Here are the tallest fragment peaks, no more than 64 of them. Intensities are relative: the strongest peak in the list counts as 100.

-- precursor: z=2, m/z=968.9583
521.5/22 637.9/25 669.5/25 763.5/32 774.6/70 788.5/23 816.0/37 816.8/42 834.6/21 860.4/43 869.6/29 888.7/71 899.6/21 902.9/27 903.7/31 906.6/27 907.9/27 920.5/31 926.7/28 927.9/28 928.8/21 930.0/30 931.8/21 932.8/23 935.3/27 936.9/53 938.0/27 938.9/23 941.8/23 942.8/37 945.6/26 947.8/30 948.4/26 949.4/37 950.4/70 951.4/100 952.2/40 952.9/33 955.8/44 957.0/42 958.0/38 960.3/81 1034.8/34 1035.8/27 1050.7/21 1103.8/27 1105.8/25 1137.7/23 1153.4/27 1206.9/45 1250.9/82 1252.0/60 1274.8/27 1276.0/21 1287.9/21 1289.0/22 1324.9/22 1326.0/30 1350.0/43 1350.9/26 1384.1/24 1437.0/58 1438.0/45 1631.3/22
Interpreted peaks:
m/z 521.5: y4
m/z 763.5: y6
m/z 834.6: y7
m/z 1034.8: y9
m/z 1250.9: y11
m/z 1350.0: y12
m/z 1437.0: y13
m/z 788.5: b7
m/z 903.7: b8
m/z 1103.8: b10
m/z 1287.9: b12
m/z 669.5: b6-H2O
m/z 960.3: prec-H2O++
m/z 1035.8: y9 M+1
m/z 1252.0: y11 M+1
m/z 1350.9: y12 M+1
m/z 1438.0: y13 M+1
Top hit: AEYHSVTDAEALEAFQR
Confidence in the match: 0.99
Competing matches: none in contention
Mods: none
Elemental formula: C84H125N23O30
Calculated monoisotopic mass: 1935.8963 Da
Explained intensity: 29%
Backbone bonds with an ion: 9 of 16
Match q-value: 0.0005

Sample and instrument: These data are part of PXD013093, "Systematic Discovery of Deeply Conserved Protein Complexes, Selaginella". Sampled organism(s): Selaginella moellendorffii. Sample details: run type: fraction series; material: green tissue; extract: native protein extract, size exclusion chromatography; fraction: SEC fraction 23. Proteolysis: trypsin. Data acquired on Orbitrap Fusion Lumos. MS2 resolution: low (0.5 m/z tolerance).